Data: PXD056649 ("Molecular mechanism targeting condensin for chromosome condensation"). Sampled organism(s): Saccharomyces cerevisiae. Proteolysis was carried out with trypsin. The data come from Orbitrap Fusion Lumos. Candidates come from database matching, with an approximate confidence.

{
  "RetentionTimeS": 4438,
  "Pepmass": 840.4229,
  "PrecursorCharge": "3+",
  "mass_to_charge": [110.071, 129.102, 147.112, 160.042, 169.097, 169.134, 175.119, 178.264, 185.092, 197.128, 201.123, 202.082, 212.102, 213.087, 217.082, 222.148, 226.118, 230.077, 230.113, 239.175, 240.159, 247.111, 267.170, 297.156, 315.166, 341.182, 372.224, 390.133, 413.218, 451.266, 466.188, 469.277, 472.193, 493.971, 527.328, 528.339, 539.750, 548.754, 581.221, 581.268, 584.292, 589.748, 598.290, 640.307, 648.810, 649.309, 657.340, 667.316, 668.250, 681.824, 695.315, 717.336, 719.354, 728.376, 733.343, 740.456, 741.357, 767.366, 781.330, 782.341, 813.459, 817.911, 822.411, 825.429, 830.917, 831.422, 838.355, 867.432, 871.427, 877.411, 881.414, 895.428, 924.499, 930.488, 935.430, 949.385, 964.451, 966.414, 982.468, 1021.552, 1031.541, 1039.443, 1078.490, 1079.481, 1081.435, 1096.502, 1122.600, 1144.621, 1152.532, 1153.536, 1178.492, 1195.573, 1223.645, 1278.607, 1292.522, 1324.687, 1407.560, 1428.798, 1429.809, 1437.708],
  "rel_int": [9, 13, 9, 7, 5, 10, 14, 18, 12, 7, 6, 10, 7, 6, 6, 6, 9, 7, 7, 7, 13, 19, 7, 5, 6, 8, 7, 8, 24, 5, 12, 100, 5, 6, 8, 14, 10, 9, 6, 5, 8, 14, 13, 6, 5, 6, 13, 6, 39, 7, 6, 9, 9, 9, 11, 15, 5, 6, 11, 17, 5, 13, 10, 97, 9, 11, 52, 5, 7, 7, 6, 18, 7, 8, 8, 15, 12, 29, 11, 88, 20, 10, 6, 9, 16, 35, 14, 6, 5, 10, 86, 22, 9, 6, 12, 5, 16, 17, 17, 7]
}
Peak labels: 147.11 y1; 372.22 y3; 469.28 y4; 657.34 y6; 728.38 y7; 825.43 y8; 413.22 y8++; 924.50 y9; 1021.55 y10; 1122.60 y11; 1223.65 y12; 1324.69 y13; 202.08 b2; 315.17 b3; 667.32 b6; 782.34 b7; 895.43 b8; 982.47 b9; 1096.50 b10; 548.75 b10++; 1195.57 b11; 598.29 b11++; 648.81 b12++; 129.10 y1-H2O; 451.27 y4-H2O; 640.31 y6-NH3; 297.16 b3-H2O; 649.31 b6-H2O; 877.41 b8-H2O; 964.45 b9-H2O; 1078.49 b10-H2O; 1079.48 b10-NH3; 539.75 b10-H2O++; 1278.61 b12-H2O; 867.43 a8; 169.10 internal-PA; 169.13 internal-PV-CO; 197.13 internal-PV; 201.12 internal-SI; 226.12 internal-PQ; 110.07 immonium H
First choice: NSISQHDLSNVTTTPVPAGMPPQK
Estimated confidence: 99%
Runners-up: none close
Mods: none; Chemical formula: C107H175N31O37S; Calculated mass: 2518.2486 Da; Precursor error: -0.7 ppm; Bond coverage: 18 of 23; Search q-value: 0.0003; Protein: Protein WHI4 (WHI4, Q07655); Location: 280-303; Neutral mass: 2518.247 Da